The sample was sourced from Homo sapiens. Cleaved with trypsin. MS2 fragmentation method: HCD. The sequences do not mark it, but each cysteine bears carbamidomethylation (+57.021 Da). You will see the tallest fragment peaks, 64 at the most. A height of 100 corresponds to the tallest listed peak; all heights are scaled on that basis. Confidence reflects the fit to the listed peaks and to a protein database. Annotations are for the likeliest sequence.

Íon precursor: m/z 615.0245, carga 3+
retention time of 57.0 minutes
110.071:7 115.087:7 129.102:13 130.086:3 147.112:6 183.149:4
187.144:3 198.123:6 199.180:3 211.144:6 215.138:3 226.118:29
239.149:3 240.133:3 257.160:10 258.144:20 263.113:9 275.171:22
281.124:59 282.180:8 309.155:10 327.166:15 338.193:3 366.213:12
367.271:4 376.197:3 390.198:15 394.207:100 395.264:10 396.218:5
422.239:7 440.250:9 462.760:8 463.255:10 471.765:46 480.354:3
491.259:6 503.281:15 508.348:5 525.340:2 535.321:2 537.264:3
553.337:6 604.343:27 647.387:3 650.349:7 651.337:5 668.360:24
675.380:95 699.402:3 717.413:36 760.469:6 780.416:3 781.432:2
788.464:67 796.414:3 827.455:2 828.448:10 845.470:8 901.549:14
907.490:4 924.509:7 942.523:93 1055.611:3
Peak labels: 147.112 y1 +K | 275.171 y2 +Q | 390.198 y3 +D | 503.281 y4 +L | 717.413 y6 +TL | 845.470 y7 +Q | 942.523 y8 +P | 471.765 y8++ | 1055.611 y9 +L | 281.124 b2 +(+42.01)-TH | 394.207 b3 +L | 491.259 b4 +P | 604.343 b5 +L | 675.380 b6 +A | 338.193 b6++ | 788.464 b7 +L | 901.549 b8 +L | 129.102 y1-H2O | 130.086 y1-NH3 | 257.160 y2-H2O | 258.144 y2-NH3 | 699.402 y6-H2O | 827.455 y7-H2O | 828.448 y7-NH3 | 924.509 y8-H2O | 462.760 y8-H2O++ | 463.255 y8-NH3++ | 263.113 b2-H2O | 376.197 b3-H2O | 366.213 a3 | 647.387 a6 | 760.469 a7 | 183.149 LP-CO internal | 187.144 TL-CO internal | 198.123 PQ-CO internal | 211.144 LP internal | 215.138 TL internal | 226.118 PQ internal | 282.180 PLA internal | 309.155 PQT-H2O internal | 327.166 PQT internal | 395.264 LPLA internal | 440.250 LPQT internal | 508.348 PLALL internal | 553.337 PQTLL internal | 668.360 PQTLLD internal | 110.071 imm. H
Best candidate: (+42.01)-THLPLALLPQTLLDQK, very high
PTMs: acetylation on the N-terminus
Monoisotopic mass: 1842.0615 Da
Precursor mass error: -5.3 ppm
Matched intensity: 93%
Precursor neutral mass: 1842.052 Da